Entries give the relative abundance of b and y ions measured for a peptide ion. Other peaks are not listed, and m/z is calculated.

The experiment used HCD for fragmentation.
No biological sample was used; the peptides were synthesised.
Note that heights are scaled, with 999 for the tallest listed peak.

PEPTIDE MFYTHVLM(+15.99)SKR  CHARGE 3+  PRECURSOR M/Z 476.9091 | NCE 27
175.119	55	y1
269.144	7	y4 2+
279.116	147	b2
303.214	8	y2
325.686	13	y5 2+
340.647	7	b5 2+
375.221	24	y6 2+
390.181	11	b6 2+
390.246	28	y3
442.180	8	b3
443.750	286	y7 2+
494.274	270	y8 2+
537.281	59	y4
543.227	4	b4
575.805	999	y9 2+
649.340	997	y10 2+
680.286	11	b5
749.434	95	y6
779.354	9	b6
886.493	38	y7
987.540	21	y8

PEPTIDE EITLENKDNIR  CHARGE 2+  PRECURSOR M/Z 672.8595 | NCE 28
175.119	189	y1
243.134	174	b2
288.203	21	y2
344.182	223	b3
380.209	51	y6 2+
402.246	174	y3
444.730	69	y7 2+
457.266	17	b4
501.272	195	y8 2+
517.273	163	y4
551.796	999	y9 2+
586.308	20	b5
608.338	148	y10 2+
645.368	135	y5
700.351	15	b6
759.411	388	y6
888.453	573	y7
943.473	66	b8
1001.537	262	y8
1057.516	18	b9
1102.585	424	y9

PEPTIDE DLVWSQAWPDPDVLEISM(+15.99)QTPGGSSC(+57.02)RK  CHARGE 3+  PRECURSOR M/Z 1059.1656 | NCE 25
229.118	231	b2
328.187	247	b3
514.266	107	b4
601.298	37	b5
656.293	27	y12 2+
777.356	27	y14 2+
800.394	203	b7
848.404	163	y8
986.473	75	b8
989.472	433	y18 2+
1077.511	25	y10
1095.512	999	y20 2+
1188.552	419	y21 2+
1224.070	154	y22 2+
1288.099	55	y23 2+
1311.578	62	y12
1331.615	166	y24 2+
1424.655	88	y25 2+
1424.662	88	y13

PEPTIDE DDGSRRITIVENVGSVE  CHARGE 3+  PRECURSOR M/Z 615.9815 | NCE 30
148.060	828	y1
247.129	318	y2
334.161	19	y3
391.182	15	y4
451.228	13	b8 2+
490.251	14	y5
507.770	42	b9 2+
557.304	129	b10 2+
621.826	211	b11 2+
678.847	798	b12 2+
728.381	202	b13 2+
736.415	20	y13 2+
756.892	451	b14 2+
800.401	999	b7
800.408	999	b15 2+
849.942	271	b16 2+

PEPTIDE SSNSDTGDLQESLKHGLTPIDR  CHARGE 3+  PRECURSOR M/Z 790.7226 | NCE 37
175.071	179	b2
175.119	602	y1
289.114	45	b3
290.146	54	y2
376.146	46	b4
454.751	231	y8 2+
491.173	36	b5
500.283	485	y4
518.799	60	y9 2+
601.330	282	y5
618.857	46	y11 2+
683.378	74	y12 2+
714.414	178	y6
747.407	84	y13 2+
771.436	824	y7
803.949	140	y14 2+
861.463	37	y15 2+
889.973	185	y16 2+
908.495	999	y8
940.497	183	y17 2+
998.011	35	y18 2+
1036.590	327	y9
1041.527	38	y19 2+
1149.674	113	y10
1236.706	247	y11
1365.749	160	y12
1493.807	69	y13

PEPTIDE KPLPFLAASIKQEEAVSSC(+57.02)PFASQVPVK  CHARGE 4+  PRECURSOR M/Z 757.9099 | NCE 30
147.113	201	y1
226.155	98	b2
339.239	213	b3
343.234	519	y3
384.244	33	b7 2+
438.253	49	y8 2+
442.302	118	y4
486.779	569	y9 2+
566.795	117	y10 2+
583.360	47	b5
604.008	84	b17 3+
647.898	43	b12 2+
657.393	289	y6
696.444	98	b6
712.419	70	b13 2+
728.430	442	y7
767.481	92	b7
776.940	216	b14 2+
778.398	47	y22 3+
791.415	38	b22 3+
812.459	552	b15 2+
838.519	99	b8
861.993	291	b16 2+
875.499	247	y8
925.551	59	b9
928.486	56	b26 3+
949.025	58	b18 2+
961.509	154	b27 3+
967.512	49	y27 3+
972.551	999	y9
1029.040	83	b19 2+
1038.635	213	b10
1052.541	38	y19 2+
1132.582	56	y10
1219.614	40	y11
1306.646	41	y12

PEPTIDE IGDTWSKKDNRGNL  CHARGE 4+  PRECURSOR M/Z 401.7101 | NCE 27
132.102	84	y1
171.113	52	b2
286.140	14	b3
344.525	3	y9 3+
387.187	4	b4
406.551	40	y10 3+
408.720	44	y7 2+
434.558	67	b11 3+
440.234	354	y11 3+
453.565	5	b12 3+
459.267	20	y4
472.767	77	y8 2+
478.576	170	y12 3+
491.580	410	b13 3+
497.583	999	y13 3+
516.283	486	y9 2+
573.310	74	y5
609.323	459	y10 2+
651.333	38	b11 2+
659.847	344	y11 2+
688.337	75	y6
717.360	13	y12 2+
816.432	59	y7
944.527	6	y8
1031.559	22	y9

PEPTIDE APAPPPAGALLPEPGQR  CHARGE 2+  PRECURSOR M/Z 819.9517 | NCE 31
169.097	143	b2
175.119	45	y1
240.134	41	b3
337.187	66	b4
434.240	24	b5
457.252	186	y4
586.294	8	y5
602.330	15	b7
603.336	74	y12 2+
651.862	744	y13 2+
683.347	188	y6
700.388	999	y14 2+
735.907	27	y15 2+
796.431	63	y7
909.515	54	y8
956.556	16	b11
980.552	35	y9
1037.574	82	y10
1108.611	46	y11
1205.664	252	y12
1302.716	325	y13
1399.769	75	y14
1470.806	75	y15

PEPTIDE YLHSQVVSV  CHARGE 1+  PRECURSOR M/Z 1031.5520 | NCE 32
414.214	999	b3
501.246	302	b4
629.304	705	b5
728.373	912	b6
755.405	196	y7
827.441	411	b7
914.473	96	b8

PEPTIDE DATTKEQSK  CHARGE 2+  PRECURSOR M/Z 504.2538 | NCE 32
147.113	648	y1
187.071	604	b2
288.119	345	b3
411.222	999	y7 2+
619.341	953	y5
720.389	814	y6
821.436	672	y7

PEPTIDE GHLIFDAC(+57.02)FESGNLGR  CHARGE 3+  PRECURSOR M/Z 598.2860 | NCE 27
175.119	24	y1
195.088	52	b2
232.140	104	y2
302.164	21	y6 2+
308.172	113	b3
342.179	20	b6 2+
345.224	51	y3
366.685	6	y7 2+
377.698	148	b7 2+
421.256	95	b4
440.220	73	y8 2+
457.713	55	b8 2+
459.267	62	y4
516.289	377	y5
520.235	52	y9 2+
531.247	39	b9 2+
568.324	77	b5
595.769	24	b10 2+
603.321	999	y6
639.285	11	b11 2+
683.351	171	b6
732.363	634	y7
754.388	404	b7
879.432	434	y8
914.419	452	b8
1039.463	50	y9
1061.487	97	b9
1190.530	28	b10

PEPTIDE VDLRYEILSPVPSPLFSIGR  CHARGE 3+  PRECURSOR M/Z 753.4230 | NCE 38
175.119	84	y1
215.103	16	b2
232.140	32	y2
345.224	30	y3
388.701	26	b6 2+
395.235	263	y7 2+
432.257	115	y4
438.751	28	y8 2+
445.243	53	b7 2+
484.288	39	b4
487.277	61	y9 2+
545.301	21	b9 2+
579.325	307	y5
585.338	11	y11 2+
593.827	39	b10 2+
692.409	112	y6
776.394	216	b6
789.462	391	y7
876.494	173	y8
889.478	209	b7
957.522	26	b17 2+
973.547	999	y9
1002.562	105	b8
1072.615	156	y10
1089.594	176	b9
1169.668	111	y11
1186.647	14	b10
1256.700	24	y12
1285.715	68	b11